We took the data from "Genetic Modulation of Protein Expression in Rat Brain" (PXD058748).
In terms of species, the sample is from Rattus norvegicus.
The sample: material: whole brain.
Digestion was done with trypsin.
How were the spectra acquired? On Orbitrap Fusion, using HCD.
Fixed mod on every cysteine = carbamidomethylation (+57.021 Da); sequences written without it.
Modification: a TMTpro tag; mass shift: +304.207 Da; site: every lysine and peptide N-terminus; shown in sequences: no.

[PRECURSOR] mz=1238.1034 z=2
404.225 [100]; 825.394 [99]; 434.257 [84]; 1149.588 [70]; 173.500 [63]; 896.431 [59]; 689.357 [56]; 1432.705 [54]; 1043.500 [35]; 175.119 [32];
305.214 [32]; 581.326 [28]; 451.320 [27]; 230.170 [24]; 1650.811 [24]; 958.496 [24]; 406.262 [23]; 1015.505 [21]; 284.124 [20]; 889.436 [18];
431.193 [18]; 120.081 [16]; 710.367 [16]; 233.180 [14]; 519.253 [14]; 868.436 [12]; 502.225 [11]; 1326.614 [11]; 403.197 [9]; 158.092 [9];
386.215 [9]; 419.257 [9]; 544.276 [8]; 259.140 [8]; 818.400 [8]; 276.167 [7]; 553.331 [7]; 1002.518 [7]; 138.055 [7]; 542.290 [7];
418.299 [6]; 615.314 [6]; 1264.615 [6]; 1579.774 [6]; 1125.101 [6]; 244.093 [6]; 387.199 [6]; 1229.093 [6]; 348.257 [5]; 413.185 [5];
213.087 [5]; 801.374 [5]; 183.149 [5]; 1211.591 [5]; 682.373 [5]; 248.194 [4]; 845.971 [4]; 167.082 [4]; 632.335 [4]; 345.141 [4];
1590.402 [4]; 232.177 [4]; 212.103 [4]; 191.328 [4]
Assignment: EFEDAFPADFIAEGIDQTR
Confidence: 99%
Molecular formula: C105[13C]7H164N24[15N]2O37
Precursor mass error: -0.2 ppm
Bond coverage: 17 of 18
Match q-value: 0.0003
From protein: Isoleucine--tRNA ligase, cytoplasmic (Iars1, F1LS86)
Precursor neutral mass: 2474.192 Da
Fragment assignments: y1 175.119 | y2 276.167 | y3 404.225 | y4 519.253 | y5 632.335 | y6 689.357 | y7 818.400 | y8 889.436 | y9 1002.518 | y10 1149.588 | y11 1264.615 | y13 1432.705 | y14 1579.774 | y15 1650.811 | b1 434.257 | b2 581.326 | b3 710.367 | b4 825.394 | b5 896.431 | b6 1043.500 | b8 1211.591 | b9 1326.614 | y1-NH3 158.092 | y2-NH3 259.140 | y3-H2O 386.215 | y3-NH3 387.199 | y4-NH3 502.225 | y5-NH3 615.314 | y7-NH3 801.374 | a1 406.262 | a2 553.331 | a3 682.373 | a5 868.436 | a6 1015.505 | precursor-H2O++ 1229.093 | int. DQ 244.093 | int. PAD 284.124 | int. DQT 345.141 | int. DAFP 431.193 | int. PADFI 544.276 | immonium F 120.081 | cleaved tag 305.214